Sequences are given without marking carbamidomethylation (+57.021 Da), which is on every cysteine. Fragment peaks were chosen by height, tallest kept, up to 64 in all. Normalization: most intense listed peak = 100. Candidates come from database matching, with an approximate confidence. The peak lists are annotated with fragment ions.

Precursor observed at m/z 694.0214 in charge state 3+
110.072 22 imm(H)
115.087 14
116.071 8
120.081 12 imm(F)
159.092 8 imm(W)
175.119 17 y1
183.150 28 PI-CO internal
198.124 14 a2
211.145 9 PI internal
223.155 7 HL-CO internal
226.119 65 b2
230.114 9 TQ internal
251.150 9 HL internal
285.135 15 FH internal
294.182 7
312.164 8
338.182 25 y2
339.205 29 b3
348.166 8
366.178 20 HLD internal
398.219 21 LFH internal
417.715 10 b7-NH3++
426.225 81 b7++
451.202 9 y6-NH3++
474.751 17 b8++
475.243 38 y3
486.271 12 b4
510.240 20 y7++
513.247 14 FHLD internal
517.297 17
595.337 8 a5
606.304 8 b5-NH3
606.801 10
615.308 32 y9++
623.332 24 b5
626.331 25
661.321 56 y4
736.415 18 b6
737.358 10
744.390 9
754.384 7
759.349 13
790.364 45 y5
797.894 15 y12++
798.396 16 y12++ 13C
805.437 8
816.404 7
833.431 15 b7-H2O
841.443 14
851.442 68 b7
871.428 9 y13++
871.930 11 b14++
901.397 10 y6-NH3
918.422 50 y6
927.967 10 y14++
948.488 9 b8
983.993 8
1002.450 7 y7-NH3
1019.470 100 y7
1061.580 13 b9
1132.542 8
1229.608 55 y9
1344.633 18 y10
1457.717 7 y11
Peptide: PQLFHLDPITQEWHYR
Match probability: 99%
Modifications: none
Monoisotopic mass: 2079.0326 Da
Precursor error: +4.7 ppm
Share of listed intensity explained: 86%
Backbone bonds with an ion: 14 of 15
Protein's organism: Homo sapiens
Precursor neutral mass: 2079.042 Da
Residues the ladder does not order: P1-Q2

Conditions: The sample originates from Homo sapiens. Digestion: trypsin. MS2 fragmentation method: HCD.